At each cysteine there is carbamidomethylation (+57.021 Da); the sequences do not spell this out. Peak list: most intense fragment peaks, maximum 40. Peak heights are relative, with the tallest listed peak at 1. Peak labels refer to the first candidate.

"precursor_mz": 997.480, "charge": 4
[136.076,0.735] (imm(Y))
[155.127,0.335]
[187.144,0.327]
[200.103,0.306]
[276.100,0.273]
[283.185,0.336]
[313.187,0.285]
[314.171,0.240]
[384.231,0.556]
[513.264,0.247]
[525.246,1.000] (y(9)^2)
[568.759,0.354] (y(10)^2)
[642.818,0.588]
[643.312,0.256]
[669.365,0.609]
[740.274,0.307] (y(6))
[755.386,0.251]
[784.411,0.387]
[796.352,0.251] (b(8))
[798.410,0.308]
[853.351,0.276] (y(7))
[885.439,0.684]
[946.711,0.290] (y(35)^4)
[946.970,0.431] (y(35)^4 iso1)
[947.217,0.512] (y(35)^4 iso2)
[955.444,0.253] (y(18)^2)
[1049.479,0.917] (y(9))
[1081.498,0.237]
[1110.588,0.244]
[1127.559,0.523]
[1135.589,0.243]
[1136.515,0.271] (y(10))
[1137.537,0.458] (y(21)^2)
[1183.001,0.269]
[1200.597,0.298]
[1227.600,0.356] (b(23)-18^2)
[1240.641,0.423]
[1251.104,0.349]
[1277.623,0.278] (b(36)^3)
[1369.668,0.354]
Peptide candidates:
  SDPPQEAAQFTSQVIILNHPGQISAGYSPVIDCHTAH with an M+1 precursor [0.25]
  SDPPQEAAQFTSQVIILN(deam)HPGQISAGYSPVIDCHTAH [0.10]
  SDPPQEAAQFTSQ(deam)VIILNHPGQISAGYSPVIDCHTAH [0.10]
  SDPPQEAAQ(deam)FTSQVIILNHPGQISAGYSPVIDCHTAH [0.10]
  another sequence or form [0.45]
Measured neutral mass: 3985.891 Da (M+1 peak)

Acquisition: This one is from Homo sapiens. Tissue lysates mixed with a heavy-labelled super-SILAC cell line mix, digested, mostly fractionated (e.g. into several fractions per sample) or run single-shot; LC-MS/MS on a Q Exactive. Ion dissociation was performed by HCD.